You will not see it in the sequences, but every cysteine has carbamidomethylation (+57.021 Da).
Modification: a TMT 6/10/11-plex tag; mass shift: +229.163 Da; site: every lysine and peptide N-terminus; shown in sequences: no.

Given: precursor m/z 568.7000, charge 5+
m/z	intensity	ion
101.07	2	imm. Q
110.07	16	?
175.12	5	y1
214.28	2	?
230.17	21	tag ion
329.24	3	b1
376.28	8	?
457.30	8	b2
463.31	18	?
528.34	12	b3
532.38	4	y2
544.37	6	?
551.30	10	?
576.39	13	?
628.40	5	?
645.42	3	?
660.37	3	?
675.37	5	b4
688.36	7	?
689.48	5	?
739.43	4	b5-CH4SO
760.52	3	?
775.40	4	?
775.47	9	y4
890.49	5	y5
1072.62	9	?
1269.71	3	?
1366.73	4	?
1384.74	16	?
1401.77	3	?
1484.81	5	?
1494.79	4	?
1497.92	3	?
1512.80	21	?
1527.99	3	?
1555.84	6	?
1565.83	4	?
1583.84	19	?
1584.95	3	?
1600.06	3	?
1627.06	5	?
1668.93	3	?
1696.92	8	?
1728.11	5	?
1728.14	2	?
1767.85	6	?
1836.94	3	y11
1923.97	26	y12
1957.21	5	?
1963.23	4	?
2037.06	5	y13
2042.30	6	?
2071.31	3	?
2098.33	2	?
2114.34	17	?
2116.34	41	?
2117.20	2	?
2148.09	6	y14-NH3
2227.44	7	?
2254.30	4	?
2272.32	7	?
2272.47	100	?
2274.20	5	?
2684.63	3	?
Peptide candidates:
* VQAM[Oxidation]QISSEKEEDDNEKR (high)
Molecular formula: C109[13C]12H202N29[15N]3O43S; Monoisotopic mass: 2838.4638 Da; Precursor error: -0.1 ppm; Explained intensity: 21%; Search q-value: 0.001; Protein's organism: Homo sapiens; Residues whose order the peaks leave open: S8-D13, N15-E16

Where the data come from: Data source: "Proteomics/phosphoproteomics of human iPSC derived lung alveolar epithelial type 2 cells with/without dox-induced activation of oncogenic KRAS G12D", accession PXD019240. The analysed material came from Homo sapiens. Sample details: strain: iPSC line with NKX2-1 GFP and SFTPC tdTomato reporters; material: iPSC-derived alveolar epithelial type 2 cells; genotype: doxycycline-inducible KRAS G12D in AAVS1; extract: whole proteome; tmt mix: doxycycline vs vehicle. The sample was digested using trypsin. Note that the instrument was Q Exactive HF-X. Fragment peaks have been charge-reduced to 1+ wherever their charge could be determined.